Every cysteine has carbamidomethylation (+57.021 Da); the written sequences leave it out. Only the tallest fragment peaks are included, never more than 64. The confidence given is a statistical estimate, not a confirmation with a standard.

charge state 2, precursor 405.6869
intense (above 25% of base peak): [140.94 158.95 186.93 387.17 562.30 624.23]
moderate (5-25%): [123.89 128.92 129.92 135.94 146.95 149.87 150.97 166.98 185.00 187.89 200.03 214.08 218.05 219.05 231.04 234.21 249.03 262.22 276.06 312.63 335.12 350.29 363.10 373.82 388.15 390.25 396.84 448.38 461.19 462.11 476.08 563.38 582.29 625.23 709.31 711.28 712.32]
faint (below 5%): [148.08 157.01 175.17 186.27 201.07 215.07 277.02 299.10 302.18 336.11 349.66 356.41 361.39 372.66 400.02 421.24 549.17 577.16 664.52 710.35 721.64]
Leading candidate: GEYAQDK
P(correct): 98%
Theoretical neutral mass: 809.3555 Da
Explained intensity: 38%
Bond coverage: 5 of 6
Protein: dTDP-4-dehydrorhamnose 3,5-epimerase (rfbC, P37745)
Species: Escherichia coli
Order taken from the database: G1-E2
Fragment ions:
146.95	y1
262.22	y2
390.25	y3
461.19	y4
624.23	y5
186.93	b2
350.29	b3
421.24	b4
549.17	b5
158.95	a2
396.84	prec-H2O(2+)
135.94	imm(Y)
462.11	y4 iso1
625.23	y5 iso1

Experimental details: The sample was taken from Escherichia coli. Conditions of this sample: material: cells. Cleaved with trypsin. Recorded with CID fragmentation (instrument: LTQ Orbitrap Elite). Fragment m/z values are accurate only to about 0.5.